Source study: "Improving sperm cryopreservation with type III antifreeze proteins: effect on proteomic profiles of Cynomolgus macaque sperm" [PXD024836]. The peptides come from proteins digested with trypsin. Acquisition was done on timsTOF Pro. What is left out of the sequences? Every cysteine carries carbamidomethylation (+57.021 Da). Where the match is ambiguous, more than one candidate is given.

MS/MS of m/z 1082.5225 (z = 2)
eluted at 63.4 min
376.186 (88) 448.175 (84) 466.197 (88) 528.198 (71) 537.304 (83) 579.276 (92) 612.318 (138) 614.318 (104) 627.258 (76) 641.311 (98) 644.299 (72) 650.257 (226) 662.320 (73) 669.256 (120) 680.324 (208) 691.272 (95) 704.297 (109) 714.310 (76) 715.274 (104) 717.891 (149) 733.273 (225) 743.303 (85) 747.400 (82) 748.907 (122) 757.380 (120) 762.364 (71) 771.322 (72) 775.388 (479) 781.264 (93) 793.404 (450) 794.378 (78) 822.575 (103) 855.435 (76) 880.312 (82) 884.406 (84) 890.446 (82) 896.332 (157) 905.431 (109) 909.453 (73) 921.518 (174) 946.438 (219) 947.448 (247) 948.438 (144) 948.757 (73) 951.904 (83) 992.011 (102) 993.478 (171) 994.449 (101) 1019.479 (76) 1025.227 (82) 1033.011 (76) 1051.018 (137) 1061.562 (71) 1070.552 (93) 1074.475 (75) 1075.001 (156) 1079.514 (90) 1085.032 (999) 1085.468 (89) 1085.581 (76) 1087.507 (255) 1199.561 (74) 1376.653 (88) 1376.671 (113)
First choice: [+42.0106]-M[+15.9949]NNSLDYLAYPVIVSNHR
Estimated probability: 0.60
Close rivals: none found
Neutral mass: 2163.030 Da
Assignments: 612.318 = y5+, 715.274 = b6-H2O+, 733.273 = b6+, 896.332 = b7+, 921.518 = y8+